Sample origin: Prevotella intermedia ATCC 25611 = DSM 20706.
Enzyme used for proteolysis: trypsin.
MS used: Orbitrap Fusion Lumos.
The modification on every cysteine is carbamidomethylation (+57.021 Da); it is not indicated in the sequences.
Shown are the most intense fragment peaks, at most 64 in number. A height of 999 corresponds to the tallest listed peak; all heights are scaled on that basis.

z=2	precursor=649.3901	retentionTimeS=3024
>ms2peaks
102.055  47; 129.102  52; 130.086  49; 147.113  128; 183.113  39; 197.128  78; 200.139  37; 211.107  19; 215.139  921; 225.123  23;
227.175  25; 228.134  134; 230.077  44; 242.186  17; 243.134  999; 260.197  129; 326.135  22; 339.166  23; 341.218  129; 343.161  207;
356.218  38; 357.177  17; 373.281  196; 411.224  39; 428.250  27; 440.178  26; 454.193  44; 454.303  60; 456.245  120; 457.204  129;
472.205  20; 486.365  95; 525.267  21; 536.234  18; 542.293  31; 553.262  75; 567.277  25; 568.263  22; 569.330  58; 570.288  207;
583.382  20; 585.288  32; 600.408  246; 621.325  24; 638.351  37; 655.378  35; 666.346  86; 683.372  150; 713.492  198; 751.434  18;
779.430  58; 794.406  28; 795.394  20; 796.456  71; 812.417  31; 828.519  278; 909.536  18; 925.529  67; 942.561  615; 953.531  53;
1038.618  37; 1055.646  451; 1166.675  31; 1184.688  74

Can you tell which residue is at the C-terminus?
Lysine [K].

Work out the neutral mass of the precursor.
Evaluating 2 × (m/z − 1.00728) gives 1296.766 Da.

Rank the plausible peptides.
LEINDINILLK (0.99)

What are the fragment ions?
102.055 [imm E], 129.102 [y1-H2O], 130.086 [y1-NH3], 147.113 [y1], 200.139 [int. IN-CO], 215.139 [a2], 225.123 [b2-H2O], 227.175 [int. IL], 228.134 [int. IN], 230.077 [int. ND], 242.186 [y2-H2O], 243.134 [b2], 260.197 [y2], 339.166 [int. EIN-H2O], 341.218 [int. INI], 343.161 [int. IND], 356.218 [b3], 357.177 [int. EIN], 373.281 [y3], 454.303 [int. INIL], 456.245 [int. INDI], 457.204 [int. NDIN], 472.205 [int. EIND], 486.365 [y4], 567.277 [b5-H2O], 568.263 [b5-NH3], 583.382 [y5-NH3], 585.288 [b5], 600.408 [y5], 713.492 [y6], 794.406 [b7-H2O], 795.394 [b7-NH3], 812.417 [b7], 828.519 [y7], 925.529 [y8-NH3], 942.561 [y8], 1038.618 [y9-NH3], 1055.646 [y9], 1166.675 [y10-H2O], 1184.688 [y10]

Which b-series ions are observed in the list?
b2, b3, b5 and b7.